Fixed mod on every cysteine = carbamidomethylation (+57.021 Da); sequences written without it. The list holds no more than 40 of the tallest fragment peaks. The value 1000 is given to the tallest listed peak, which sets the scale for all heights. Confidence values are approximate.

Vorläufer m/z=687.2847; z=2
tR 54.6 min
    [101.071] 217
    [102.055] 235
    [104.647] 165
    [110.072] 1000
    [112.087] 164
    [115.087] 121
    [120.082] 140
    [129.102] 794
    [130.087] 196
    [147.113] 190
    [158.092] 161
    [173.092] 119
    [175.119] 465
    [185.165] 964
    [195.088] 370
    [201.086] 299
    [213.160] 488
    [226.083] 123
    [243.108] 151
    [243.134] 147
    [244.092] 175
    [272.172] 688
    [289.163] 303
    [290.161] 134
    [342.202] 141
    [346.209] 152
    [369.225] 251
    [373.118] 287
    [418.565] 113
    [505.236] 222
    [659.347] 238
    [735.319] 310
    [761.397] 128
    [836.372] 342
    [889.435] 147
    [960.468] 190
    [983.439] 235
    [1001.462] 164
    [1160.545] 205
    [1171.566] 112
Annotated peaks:
175.119	y1
289.163	y2
505.236	y4
735.319	y6
836.372	y7
983.439	y8
244.092	b2
158.092	y1-NH3
226.083	b2-H2O
373.118	b3-H2O
102.055	a1
112.087	imm(R-NH3)
120.082	imm(F)
Possible identities:
1) ENM(ox)FTTESENR | 99%
PTMs: oxidation on M3
Molecular formula: C54H84N16O24S
Precursor error: -1.2 ppm
Intensity explained: 29%
Another precursor seems to contribute: VIEAAETANQAQK, 2+, precursor 686.86. Ions: y1 147.113, b2 213.160, b3 342.202, y3 346.209, y6 659.347, y8 889.435, y9 960.468, y11 1160.545

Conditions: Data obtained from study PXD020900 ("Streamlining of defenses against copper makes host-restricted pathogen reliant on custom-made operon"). The analysed material came from Bordetella bronchiseptica. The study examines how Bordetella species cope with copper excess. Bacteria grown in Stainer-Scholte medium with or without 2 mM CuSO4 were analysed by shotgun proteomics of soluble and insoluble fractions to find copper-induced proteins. Recorded for this sample: material: cells; medium: Stainer-Scholte medium. enzyme=trypsin. For these measurements the instrument was Q Exactive.